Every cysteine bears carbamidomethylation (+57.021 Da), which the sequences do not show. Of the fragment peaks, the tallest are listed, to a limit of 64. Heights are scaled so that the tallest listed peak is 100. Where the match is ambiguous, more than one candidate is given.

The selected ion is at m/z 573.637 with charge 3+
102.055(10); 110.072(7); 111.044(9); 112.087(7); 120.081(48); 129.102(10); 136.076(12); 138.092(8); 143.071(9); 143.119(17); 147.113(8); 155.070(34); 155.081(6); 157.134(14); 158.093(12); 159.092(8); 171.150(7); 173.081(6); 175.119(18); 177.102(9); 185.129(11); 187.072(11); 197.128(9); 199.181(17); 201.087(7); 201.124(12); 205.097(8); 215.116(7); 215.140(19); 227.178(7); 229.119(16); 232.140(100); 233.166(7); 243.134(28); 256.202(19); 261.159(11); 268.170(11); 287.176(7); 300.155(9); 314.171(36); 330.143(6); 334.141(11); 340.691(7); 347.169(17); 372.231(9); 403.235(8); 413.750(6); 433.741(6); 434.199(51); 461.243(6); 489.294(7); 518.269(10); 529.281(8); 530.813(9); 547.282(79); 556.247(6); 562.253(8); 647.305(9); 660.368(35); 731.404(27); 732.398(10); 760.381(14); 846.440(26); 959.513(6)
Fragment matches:
102.055  immonium E
112.087  immonium R-NH3
120.081  immonium F
157.134  int AL-CO
158.093  y1-NH3
175.119  y1
177.102  int FG-CO
185.129  int AL
187.072  int GE
199.181  int LL-CO
201.087  int EA
201.124  int LS
205.097  int FG
215.116  y2-NH3
215.140  a2
227.178  int LL
229.119  int ID
232.140  y2
233.166  int LF-CO
243.134  b2
261.159  int LF
300.155  int GEI
314.171  b3
330.143  y3-NH3
334.141  int FGE
347.169  y3
434.199  y4
461.243  int EALF
547.282  y5
660.368  y6
731.404  y7
760.381  b7
846.440  y8
959.513  y9
Best match: IEALFGEIDALLSDGR
How sure: 0.99
Competing matches: none close
Mods: none; Molecular formula: C76H123N19O26; Intensity explained: 71%; Stretches of unproven order: I1-E2, L4-E7

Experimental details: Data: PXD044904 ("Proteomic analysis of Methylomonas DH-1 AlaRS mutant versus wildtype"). Sampled organism(s): Methylomonas sp. Recorded for this sample: strain: DH-1; material: cells; medium: nitrate mineral salts medium with 20% methane. The proteins had been digested by trypsin. Mass spectrometer: Q Exactive Plus. Fragmentation method: HCD.